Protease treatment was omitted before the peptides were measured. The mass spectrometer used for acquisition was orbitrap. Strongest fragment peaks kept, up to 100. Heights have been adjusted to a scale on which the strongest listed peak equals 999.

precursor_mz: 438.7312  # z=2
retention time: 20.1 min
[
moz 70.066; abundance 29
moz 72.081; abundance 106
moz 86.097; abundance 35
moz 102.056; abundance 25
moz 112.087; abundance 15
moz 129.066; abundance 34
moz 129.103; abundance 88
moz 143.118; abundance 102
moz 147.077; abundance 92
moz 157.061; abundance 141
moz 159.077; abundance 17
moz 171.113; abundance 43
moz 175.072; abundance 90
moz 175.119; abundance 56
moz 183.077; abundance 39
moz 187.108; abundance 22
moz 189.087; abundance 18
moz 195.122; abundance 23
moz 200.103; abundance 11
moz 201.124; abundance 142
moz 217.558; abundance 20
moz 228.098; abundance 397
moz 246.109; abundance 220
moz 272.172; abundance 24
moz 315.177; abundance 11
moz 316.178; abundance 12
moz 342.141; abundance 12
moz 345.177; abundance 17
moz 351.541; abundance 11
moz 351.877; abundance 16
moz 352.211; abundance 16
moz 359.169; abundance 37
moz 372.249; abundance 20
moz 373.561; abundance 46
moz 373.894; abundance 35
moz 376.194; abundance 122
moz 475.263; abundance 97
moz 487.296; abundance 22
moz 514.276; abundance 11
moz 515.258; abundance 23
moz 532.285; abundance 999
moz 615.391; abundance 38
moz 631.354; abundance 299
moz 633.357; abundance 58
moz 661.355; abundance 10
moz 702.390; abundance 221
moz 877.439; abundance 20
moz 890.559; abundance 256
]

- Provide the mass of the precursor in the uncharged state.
  A neutral mass of 875.448 Da follows from (m/z − 1.00728) × 2.

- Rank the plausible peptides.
  #1 SSAVGVSNR: 99%

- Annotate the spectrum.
  * 175.119 = y1
* 376.194 = y3
* 475.263 = y4
* 532.285 = y5
* 631.354 = y6
* 316.178 = y6(2+)
* 702.390 = y7
* 175.072 = b2
* 246.109 = b3
* 345.177 = b4
* 359.169 = y3-NH3
* 514.276 = y5-H2O
* 515.258 = y5-NH3
* 157.061 = b2-H2O
* 228.098 = b3-H2O
* 147.077 = a2
* 143.118 = int. AV-CO
* 159.077 = int. SA
* 171.113 = int. AV
* 187.108 = int. VS
* 72.081 = imm. V
* 112.087 = imm. R-NH3

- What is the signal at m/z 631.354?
  The peak at m/z 631.354 comes from y6, that is, the last 6 residues (VGVSNR), charge 1+.